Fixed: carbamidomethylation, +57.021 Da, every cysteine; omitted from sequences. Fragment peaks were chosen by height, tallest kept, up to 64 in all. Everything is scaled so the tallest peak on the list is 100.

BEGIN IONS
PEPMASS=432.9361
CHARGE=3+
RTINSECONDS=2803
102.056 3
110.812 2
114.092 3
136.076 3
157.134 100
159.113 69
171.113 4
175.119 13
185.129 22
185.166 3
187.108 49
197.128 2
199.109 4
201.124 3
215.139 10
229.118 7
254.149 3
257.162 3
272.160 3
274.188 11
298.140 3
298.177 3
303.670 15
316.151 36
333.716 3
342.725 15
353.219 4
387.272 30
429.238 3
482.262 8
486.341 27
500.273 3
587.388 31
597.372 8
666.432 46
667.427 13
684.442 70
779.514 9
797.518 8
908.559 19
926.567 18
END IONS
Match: AISVELPTVLVR [confident]
Formula: C59H105N15O17
Calculated monoisotopic mass: 1295.7813 Da
Cleavages seen: 10 of 11
Observed mass: 1295.786 Da
Annotated peaks: 102.056 [immonium E] | 157.134 [a2] | 159.113 [int(SV-CO)] | 171.113 [int(PT-CO)] | 175.119 [y1] | 185.129 [b2] | 187.108 [int(SV)] | 199.109 [int(PT)] | 201.124 [int(IS)] | 229.118 [int(VE)] | 254.149 [b3-H2O] | 257.162 [y2-NH3] | 272.160 [b3] | 274.188 [y2] | 298.140 [int(SVE-H2O)] | 298.177 [int(PTV)] | 316.151 [int(SVE)] | 333.716 [y6-H2O++] | 342.725 [y6++] | 353.219 [b4-H2O] | 387.272 [y3] | 429.238 [int(ISVE)] | 482.262 [b5-H2O] | 486.341 [y4] | 500.273 [b5] | 587.388 [y5] | 666.432 [y6-H2O] | 684.442 [y6] | 779.514 [y7-H2O] | 797.518 [y7] | 908.559 [y8-H2O] | 926.567 [y8]

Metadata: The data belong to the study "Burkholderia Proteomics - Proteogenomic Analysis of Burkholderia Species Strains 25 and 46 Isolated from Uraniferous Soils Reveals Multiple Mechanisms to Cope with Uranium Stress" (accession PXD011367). The sample material stems from Burkholderia sp. H5.7(2011). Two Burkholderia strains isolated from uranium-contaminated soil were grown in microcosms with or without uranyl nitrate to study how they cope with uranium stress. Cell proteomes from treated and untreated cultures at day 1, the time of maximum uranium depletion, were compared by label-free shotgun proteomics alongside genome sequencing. Recorded for this sample: strain: SRS-46; genome: SAMN08567954; material: cells; treatment: untreated (no uranium); dose: 0 µM uranium; time: 1 day; medium: 4 M medium with 0.04% yeast extract. Cleaved with trypsin. Instrument of acquisition: Q Exactive.